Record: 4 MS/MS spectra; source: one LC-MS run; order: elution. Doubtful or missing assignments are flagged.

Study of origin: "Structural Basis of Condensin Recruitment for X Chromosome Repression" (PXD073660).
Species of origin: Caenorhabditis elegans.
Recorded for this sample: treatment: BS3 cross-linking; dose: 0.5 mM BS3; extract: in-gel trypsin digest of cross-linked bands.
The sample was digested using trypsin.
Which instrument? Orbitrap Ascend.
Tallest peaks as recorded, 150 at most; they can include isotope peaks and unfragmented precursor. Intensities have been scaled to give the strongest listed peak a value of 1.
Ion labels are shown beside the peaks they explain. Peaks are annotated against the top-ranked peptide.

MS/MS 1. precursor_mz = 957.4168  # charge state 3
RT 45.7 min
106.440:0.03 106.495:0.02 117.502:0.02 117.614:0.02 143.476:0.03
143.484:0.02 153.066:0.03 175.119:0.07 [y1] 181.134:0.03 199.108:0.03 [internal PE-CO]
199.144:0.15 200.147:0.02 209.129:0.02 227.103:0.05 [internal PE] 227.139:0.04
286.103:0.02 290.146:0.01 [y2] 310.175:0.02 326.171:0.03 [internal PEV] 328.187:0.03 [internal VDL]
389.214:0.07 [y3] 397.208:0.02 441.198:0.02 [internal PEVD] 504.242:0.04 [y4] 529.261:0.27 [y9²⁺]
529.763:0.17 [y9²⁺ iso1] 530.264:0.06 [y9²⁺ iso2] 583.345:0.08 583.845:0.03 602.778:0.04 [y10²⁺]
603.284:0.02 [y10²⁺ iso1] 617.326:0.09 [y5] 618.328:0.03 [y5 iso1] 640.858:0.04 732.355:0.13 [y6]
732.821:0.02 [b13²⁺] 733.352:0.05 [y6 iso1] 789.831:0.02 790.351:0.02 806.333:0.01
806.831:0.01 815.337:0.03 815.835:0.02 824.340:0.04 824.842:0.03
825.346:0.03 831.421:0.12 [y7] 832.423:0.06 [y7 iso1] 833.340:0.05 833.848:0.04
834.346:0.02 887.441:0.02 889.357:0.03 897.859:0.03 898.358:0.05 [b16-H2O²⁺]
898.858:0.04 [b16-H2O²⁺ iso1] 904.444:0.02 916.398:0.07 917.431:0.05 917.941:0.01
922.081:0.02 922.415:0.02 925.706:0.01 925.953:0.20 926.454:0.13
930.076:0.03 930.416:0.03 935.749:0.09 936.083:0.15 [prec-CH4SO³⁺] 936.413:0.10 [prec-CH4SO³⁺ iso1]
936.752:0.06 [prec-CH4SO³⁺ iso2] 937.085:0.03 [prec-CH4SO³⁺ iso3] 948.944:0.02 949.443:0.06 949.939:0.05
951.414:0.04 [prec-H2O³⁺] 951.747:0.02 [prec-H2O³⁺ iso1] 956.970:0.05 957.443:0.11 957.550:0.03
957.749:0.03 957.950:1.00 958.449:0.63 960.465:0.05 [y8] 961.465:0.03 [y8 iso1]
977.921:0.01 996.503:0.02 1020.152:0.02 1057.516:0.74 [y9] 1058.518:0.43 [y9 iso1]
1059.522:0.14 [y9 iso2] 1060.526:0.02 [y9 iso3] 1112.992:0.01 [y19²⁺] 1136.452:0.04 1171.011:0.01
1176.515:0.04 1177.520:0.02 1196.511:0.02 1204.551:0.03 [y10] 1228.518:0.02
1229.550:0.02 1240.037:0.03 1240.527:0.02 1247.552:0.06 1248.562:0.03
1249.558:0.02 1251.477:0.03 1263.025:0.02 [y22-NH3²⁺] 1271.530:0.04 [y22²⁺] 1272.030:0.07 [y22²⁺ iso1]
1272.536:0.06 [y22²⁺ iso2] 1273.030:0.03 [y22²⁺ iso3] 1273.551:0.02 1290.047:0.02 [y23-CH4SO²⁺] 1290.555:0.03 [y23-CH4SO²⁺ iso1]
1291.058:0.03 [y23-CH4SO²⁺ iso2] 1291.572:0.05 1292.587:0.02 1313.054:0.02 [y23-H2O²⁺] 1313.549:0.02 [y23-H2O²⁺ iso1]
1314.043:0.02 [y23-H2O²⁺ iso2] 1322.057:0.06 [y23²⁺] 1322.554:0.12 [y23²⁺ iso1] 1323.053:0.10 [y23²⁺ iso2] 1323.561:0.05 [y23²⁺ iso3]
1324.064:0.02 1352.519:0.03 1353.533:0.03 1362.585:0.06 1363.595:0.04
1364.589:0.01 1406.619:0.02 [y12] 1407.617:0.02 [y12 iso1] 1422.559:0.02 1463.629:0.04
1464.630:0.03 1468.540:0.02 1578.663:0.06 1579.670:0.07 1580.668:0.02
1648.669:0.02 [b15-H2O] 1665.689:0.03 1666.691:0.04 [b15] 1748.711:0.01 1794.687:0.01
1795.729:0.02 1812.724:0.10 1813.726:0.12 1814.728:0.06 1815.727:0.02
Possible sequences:
* [+43.0058]-ALTSDDDRPYADTDSM[+15.9949]PEVDLDVDR - probable, 85%
Formula: C116H180N32O51S | Bond coverage: 14 of 24 | Neutral mass: 2869.229 Da | Order not shown by the fragments: A1-L2, S4-D6, D7-T13, D14-S15

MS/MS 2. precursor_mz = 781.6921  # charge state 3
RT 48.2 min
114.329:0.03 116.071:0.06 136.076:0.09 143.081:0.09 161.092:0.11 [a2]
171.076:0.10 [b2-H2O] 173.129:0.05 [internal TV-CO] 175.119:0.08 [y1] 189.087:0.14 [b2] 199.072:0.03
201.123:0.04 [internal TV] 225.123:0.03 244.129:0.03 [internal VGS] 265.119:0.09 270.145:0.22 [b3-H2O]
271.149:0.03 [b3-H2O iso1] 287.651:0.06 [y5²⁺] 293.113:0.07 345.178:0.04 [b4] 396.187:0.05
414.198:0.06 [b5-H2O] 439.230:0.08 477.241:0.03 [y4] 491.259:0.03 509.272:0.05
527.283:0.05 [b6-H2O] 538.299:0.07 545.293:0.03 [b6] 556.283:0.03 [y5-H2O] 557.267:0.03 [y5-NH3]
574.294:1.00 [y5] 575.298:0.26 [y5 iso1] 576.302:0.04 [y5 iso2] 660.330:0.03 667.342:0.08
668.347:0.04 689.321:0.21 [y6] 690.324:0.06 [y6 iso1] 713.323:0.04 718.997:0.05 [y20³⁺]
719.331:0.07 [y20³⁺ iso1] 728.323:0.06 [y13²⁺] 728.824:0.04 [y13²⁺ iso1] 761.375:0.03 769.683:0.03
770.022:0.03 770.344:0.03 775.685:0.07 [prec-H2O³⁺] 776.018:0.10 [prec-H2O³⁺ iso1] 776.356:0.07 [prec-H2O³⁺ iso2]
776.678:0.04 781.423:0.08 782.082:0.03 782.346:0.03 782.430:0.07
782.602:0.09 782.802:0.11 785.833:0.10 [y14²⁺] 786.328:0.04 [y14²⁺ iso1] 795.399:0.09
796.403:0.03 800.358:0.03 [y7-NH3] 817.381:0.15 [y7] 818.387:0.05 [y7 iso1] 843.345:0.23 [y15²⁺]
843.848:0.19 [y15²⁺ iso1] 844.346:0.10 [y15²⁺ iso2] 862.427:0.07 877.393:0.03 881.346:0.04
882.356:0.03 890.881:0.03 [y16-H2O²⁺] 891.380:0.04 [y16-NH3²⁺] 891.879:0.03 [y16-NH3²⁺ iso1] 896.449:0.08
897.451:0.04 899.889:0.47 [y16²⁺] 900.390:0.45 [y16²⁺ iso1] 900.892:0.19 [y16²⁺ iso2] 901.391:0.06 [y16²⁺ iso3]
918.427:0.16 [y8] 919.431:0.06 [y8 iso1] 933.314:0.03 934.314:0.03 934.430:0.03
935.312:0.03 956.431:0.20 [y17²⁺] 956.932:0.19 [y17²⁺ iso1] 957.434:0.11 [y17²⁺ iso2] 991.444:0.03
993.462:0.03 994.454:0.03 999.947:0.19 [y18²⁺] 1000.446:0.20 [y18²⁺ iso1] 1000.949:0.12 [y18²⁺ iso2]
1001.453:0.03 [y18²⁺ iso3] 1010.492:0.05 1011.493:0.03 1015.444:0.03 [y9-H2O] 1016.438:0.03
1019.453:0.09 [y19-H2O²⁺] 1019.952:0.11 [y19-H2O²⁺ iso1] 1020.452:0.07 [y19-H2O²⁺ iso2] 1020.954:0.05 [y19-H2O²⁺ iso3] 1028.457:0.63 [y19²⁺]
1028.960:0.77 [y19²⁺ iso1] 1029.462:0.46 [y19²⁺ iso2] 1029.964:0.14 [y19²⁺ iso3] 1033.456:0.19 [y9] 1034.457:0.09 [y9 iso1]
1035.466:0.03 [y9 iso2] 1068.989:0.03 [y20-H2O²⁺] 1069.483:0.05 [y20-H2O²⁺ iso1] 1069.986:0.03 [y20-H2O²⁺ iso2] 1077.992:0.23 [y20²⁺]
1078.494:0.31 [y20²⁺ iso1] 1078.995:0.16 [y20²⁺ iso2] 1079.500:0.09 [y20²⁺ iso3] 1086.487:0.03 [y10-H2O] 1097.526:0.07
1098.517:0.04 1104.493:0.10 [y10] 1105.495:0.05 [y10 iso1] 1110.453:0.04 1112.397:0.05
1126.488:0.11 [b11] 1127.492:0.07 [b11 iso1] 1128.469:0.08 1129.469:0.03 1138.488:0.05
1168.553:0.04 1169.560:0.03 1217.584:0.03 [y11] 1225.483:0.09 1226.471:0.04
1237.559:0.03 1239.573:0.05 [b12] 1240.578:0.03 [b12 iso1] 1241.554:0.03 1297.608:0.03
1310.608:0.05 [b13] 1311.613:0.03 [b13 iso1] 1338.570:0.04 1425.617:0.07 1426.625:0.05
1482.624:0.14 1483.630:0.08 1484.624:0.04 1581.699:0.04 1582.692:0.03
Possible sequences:
* STVGSILDDSELADTQDPSTNR and a sodium ion in place of a proton (+21.982 Da), position not fixed by the fragments - probable, 90%
Neutral mass: 2342.054 Da

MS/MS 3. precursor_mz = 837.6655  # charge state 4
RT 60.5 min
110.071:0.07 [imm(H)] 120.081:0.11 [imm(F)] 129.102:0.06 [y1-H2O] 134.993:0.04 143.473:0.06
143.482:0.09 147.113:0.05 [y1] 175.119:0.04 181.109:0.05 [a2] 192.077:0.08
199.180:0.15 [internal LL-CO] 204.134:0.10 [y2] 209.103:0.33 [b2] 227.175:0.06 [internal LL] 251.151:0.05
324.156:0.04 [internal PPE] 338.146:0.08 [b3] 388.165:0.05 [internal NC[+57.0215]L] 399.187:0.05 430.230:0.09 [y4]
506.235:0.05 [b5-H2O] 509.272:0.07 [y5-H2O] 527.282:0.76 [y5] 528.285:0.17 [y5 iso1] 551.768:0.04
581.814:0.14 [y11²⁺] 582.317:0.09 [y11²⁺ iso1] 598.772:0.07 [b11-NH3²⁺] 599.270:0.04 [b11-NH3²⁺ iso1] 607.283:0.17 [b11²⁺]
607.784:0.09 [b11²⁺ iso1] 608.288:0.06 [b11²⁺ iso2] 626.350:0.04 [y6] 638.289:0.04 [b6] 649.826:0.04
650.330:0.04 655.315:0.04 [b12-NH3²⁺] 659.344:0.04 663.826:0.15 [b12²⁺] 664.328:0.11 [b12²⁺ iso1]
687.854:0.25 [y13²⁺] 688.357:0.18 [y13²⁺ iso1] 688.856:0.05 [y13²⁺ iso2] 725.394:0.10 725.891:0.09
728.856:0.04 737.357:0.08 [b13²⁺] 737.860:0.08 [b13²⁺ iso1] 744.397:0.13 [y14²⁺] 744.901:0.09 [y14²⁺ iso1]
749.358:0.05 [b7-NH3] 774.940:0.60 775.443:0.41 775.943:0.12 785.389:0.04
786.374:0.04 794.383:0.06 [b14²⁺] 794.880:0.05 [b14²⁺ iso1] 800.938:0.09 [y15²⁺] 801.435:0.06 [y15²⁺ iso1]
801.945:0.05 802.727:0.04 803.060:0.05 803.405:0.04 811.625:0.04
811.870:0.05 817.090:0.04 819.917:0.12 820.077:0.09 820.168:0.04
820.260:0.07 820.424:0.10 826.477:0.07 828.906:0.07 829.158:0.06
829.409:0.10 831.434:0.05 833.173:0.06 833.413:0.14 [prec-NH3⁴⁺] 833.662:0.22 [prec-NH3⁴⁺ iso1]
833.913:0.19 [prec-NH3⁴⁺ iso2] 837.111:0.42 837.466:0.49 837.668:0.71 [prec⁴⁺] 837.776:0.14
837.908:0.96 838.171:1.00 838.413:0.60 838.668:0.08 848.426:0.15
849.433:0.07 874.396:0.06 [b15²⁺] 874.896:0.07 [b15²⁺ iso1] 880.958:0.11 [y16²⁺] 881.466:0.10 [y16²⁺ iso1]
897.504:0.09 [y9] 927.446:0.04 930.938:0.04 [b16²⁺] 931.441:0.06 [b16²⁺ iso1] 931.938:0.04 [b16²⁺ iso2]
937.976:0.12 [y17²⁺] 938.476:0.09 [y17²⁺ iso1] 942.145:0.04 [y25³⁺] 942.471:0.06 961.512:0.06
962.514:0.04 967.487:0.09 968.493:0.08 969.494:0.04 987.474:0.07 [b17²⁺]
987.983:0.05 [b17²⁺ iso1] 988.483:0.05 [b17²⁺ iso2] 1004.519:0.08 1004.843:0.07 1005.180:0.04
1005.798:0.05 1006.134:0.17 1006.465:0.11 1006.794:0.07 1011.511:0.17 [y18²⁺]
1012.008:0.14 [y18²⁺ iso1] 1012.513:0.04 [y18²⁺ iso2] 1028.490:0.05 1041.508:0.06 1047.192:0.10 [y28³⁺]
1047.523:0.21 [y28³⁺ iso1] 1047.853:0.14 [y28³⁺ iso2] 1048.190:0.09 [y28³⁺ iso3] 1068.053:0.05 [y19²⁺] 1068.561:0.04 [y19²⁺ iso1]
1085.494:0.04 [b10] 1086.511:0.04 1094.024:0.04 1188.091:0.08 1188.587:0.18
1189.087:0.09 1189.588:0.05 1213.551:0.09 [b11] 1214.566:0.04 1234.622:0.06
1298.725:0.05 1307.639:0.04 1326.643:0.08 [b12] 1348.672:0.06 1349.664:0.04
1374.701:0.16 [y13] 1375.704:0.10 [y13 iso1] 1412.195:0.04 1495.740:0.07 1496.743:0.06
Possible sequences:
* AHESVNKDFGQIFNC[+57.0215]LLPDAH[+57.0215]ASLVPPEGK - likely, 70%
Neutral mass: 3346.633 Da

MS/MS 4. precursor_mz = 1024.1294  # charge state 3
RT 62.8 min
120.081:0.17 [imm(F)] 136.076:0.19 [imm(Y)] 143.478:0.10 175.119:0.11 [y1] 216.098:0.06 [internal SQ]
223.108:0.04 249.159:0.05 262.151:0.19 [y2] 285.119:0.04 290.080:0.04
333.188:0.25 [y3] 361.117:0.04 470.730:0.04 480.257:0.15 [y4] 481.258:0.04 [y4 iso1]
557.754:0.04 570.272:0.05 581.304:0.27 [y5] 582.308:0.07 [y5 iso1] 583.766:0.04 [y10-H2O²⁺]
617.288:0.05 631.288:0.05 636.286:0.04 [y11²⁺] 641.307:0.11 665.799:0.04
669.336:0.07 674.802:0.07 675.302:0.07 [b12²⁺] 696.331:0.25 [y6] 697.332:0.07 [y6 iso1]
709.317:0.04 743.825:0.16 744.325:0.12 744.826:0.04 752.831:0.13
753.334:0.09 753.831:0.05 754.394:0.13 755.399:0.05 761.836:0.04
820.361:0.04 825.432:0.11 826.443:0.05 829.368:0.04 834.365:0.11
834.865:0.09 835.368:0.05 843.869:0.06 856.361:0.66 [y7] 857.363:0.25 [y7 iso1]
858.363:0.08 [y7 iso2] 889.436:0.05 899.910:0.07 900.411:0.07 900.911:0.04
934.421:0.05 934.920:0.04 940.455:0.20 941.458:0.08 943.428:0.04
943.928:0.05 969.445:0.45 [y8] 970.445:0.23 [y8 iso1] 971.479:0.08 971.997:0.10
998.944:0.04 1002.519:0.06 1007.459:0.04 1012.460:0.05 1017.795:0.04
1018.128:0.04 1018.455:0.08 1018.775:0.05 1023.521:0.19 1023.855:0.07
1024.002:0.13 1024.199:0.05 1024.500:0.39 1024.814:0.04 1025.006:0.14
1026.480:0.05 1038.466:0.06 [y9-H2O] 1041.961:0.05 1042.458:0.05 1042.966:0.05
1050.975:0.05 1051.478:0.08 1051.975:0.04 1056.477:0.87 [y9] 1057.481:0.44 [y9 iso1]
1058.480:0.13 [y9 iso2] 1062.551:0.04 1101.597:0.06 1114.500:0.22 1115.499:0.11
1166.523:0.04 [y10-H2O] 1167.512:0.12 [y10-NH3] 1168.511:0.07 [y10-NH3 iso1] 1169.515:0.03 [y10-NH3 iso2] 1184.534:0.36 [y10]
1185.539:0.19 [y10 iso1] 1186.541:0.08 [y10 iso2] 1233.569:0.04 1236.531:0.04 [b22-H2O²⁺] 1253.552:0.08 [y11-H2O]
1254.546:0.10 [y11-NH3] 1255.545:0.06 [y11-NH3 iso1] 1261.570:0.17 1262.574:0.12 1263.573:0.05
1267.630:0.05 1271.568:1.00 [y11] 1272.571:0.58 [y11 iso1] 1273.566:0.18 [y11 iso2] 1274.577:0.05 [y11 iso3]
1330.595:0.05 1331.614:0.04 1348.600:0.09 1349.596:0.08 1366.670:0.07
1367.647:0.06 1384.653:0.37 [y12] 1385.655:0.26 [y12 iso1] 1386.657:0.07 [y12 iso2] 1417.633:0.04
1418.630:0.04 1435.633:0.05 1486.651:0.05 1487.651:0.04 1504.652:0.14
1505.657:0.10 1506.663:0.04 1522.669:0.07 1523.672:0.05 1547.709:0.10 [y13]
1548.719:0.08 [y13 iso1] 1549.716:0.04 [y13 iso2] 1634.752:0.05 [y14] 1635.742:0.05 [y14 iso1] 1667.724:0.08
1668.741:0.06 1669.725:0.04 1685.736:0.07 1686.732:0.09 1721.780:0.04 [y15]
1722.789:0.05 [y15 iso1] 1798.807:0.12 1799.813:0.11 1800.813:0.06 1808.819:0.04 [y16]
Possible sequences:
* M[+15.9949]S[+27.9949]TLHALADMFSSSYLSQSLC[+57.0215]DTFASR - unlikely, 30%
* M[+15.9949]ST[+27.9949]LHALADMFSSSYLSQSLC[+57.0215]DTFASR - unlikely, 15%
* [+27.9949]-MSTLHALADM[+15.9949]FSSSYLSQSLC[+57.0215]DTFASR - unlikely, 15%
* M[+15.9949]STLHALADMFS[+27.9949]SSYLSQSLC[+57.0215]DTFASR - unlikely, 10%
Too few site-determining ions to place the modification firmly.
Neutral mass: 3069.366 Da